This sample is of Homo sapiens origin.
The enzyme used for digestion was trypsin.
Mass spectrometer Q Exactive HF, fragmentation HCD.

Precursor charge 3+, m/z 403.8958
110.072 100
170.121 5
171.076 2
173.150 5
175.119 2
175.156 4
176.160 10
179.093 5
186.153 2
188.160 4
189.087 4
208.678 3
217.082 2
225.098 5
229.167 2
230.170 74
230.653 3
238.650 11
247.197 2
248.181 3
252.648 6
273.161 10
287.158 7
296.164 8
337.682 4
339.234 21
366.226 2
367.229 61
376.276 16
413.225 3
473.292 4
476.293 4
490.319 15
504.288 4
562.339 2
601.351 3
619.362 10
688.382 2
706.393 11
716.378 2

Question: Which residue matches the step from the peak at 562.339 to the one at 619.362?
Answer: The gap amounts to 57.023; the matching residue is glycine (G) at residue mass 57.021.

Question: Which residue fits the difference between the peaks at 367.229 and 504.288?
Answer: The gap equals 137.059 and corresponds to histidine (H), which has a residue mass of 137.059.

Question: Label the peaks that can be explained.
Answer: 376.276 y_1 +K(tmt); 562.339 y_3 +GE; 619.362 y_4 +G; 706.393 y_5 +S; 367.229 b_1 +(tmt)-H; 504.288 b_2 +H; 252.648 b_2++; 296.164 b_3++ +S; 273.161 y_3-NH3++; 601.351 y_4-H2O; 688.382 y_5-H2O; 413.225 y_6-H2O++; 287.158 b_3-H2O++; 339.234 a_1; 476.293 a_2; 225.098 internal HS; 110.072 immonium H; 230.170 tag ion

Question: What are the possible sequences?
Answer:
  (tmt)-HHSGGEK(tmt), 0.95